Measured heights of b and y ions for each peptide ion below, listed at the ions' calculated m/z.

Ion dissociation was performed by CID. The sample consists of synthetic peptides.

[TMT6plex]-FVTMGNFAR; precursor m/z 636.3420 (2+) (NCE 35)
```text
(246.1561, 25) y2
(348.1683, 12) y6++
(377.2386, 637) b1
(393.2245, 37) y3
(448.2263, 150) y8++
(476.3070, 562) b2
(507.2674, 37) y4
(564.2889, 225) y5
(577.3547, 325) b3
(695.3293, 187) y6
(708.3952, 262) b4
(765.4167, 200) b5
(796.3770, 999) y7
(879.4596, 575) b6
(895.4454, 824) y8
(1026.5280, 312) b7
(1097.5651, 487) b8
```

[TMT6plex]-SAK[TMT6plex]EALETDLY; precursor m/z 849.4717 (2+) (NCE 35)
```text
(473.2921, 50) b5++
(529.8342, 70) b6++
(594.3555, 170) b7++
(644.8793, 60) b8++
(702.3928, 999) b9++
(745.4973, 30) b3
(758.9348, 380) b10++
(874.5399, 20) b4
(945.5770, 20) b5
(1058.6610, 30) b6
(1187.7036, 20) b7
```

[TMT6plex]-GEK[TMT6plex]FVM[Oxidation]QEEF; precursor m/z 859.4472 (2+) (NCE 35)
```text
(416.2343, 60) b2
(510.3181, 150) b5++
(552.2300, 80) y4
(583.8358, 70) b6++
(647.8651, 160) b7++
(699.2654, 60) y5
(712.3864, 579) b8++
(773.4922, 70) b3
(776.9077, 999) b9++
(798.3339, 20) y6
(920.5605, 60) b4
(945.4022, 10) y7
(1019.6290, 180) b5
(1166.6644, 50) b6
(1294.7230, 20) b7
(1302.6602, 40) y8
```

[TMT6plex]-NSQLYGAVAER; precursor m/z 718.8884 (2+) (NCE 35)
```text
(273.1557, 10) y5++
(304.1616, 40) y2
(344.2131, 400) b1
(375.1987, 150) y3
(431.2452, 270) b2
(474.2671, 160) y4
(503.7694, 20) y9++
(545.3042, 120) y5
(559.3038, 679) b3
(602.3256, 519) y6
(672.3878, 829) b4
(765.3890, 639) y7
(835.4511, 699) b5
(878.4730, 579) y8
(892.4726, 360) b6
(963.5097, 919) b7
(1006.5316, 380) y9
(1062.5781, 819) b8
(1093.5636, 999) y10
(1133.6152, 480) b9
(1262.6578, 869) b10
```

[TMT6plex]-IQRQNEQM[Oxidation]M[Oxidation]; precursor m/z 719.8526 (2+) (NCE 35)
```text
(499.7827, 400) b6++
(563.8120, 400) b7++
(627.4139, 200) b3
(637.3297, 999) b8++
(998.5580, 400) b6
```

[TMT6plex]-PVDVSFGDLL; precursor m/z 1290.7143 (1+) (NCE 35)
```text
(426.2914, 40) b2
(541.3184, 390) b3
(640.3867, 170) b4
(727.4188, 130) b5
(874.4872, 120) b6
(931.5087, 90) b7
(1046.5356, 999) b8
(1159.6196, 549) b9
```

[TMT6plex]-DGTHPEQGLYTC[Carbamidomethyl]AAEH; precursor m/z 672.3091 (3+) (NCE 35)
```text
(285.1194, 50) y2
(320.6662, 50) b4++
(345.1971, 50) b1
(356.1565, 30) y3
(369.1926, 20) b5++
(427.1936, 40) y4
(433.7139, 180) b6++
(497.7432, 150) b7++
(503.2663, 80) b3
(526.2540, 190) b8++
(575.2533, 40) y10++
(582.7960, 300) b9++
(587.2242, 90) y5
(639.7746, 140) y11++
(640.3252, 999) b4
(664.3276, 130) b10++
(688.2719, 599) y6
(714.8515, 70) b11++
(794.8668, 60) b12++
(807.3543, 20) y14++
(830.3854, 160) b13++
(835.8650, 20) y15++
(851.3352, 320) y7
(866.4205, 410) b6
(930.4252, 729) b15++
(964.4193, 70) y8
(994.4791, 30) b7
(1021.4407, 200) y9
(1149.4994, 70) y10
(1164.5847, 30) b9
(1278.5419, 20) y11
(1327.6479, 10) b10
(1375.5947, 20) y12
```

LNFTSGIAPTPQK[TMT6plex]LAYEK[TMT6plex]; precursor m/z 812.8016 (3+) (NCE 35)
```text
(375.2027, 20) b3
(376.2757, 60) y1
(476.2504, 10) b4
(505.3183, 30) y2
(563.2824, 20) b5
(605.3840, 20) y6++
(620.3038, 30) b6
(668.3817, 80) y3
(669.4133, 30) y7++
(717.9397, 220) y8++
(733.3879, 80) b7
(739.4188, 80) y4
(768.4635, 90) y9++
(792.9510, 110) b13++
(804.4250, 90) b8
(816.9899, 100) y10++
(849.4930, 30) b14++
(852.5028, 999) y5
(885.0116, 60) b15++
(909.0505, 120) y12++
(937.5612, 130) y13++
(966.5433, 40) b16++
(981.0772, 210) y14++
(1002.5255, 30) b10
(1031.0646, 90) b17++
(1105.1353, 20) y16++
```

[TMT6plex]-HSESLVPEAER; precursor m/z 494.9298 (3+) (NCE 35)
```text
(292.1555, 40) b3++
(301.1506, 490) y5++
(335.6715, 50) b4++
(350.6848, 60) y6++
(375.1987, 40) y3
(392.2136, 470) b5++
(441.7478, 609) b6++
(504.2412, 40) y4
(583.3038, 20) b3
(601.2940, 999) y5
(654.8353, 10) b10++
(670.3358, 20) b4
(700.3624, 60) y6
(783.4199, 170) b5
(882.4882, 140) b6
(900.4785, 10) y8
```